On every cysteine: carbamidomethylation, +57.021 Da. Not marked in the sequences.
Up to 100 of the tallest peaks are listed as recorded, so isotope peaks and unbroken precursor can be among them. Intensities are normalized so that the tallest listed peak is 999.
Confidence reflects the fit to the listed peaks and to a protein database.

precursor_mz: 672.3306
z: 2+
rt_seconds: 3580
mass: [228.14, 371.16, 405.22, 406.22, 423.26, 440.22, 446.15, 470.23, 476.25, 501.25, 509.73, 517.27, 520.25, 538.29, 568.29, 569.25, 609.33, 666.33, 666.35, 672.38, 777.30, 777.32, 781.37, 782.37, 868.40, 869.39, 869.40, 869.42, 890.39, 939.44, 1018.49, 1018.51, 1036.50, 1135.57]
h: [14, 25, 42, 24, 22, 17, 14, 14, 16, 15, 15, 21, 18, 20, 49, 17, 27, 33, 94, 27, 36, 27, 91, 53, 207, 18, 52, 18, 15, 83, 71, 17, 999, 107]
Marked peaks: 371.16 PASD internal | 405.22 b4 | 406.22 b4 13C | 423.26 y3 | 470.23 y9++ | 476.25 b5 | 538.29 y4 | 568.29 y11++ | 609.33 y5 | 666.35 y6 | 781.37 y7 | 782.37 y7 13C | 868.40 y8 | 869.40 y8 13C | 939.44 y9 | 1018.49 y10-H2O | 1036.50 y10 | 1135.57 y11
Top candidate: [-17.0265]-QPVPASDGADYLK
Match confidence: confident, 99%
Could also be: none close
Molecular formula: C60H90N14O21 | Mass error: +4.6 ppm | Intensity explained: 86% | Backbone bonds with an ion: 9 of 12 | Precursor neutral mass: 1342.647 Da

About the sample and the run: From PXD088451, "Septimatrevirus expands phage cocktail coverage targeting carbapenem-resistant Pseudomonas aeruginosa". Digestion: trypsin. Instrument of acquisition: timsTOF HT.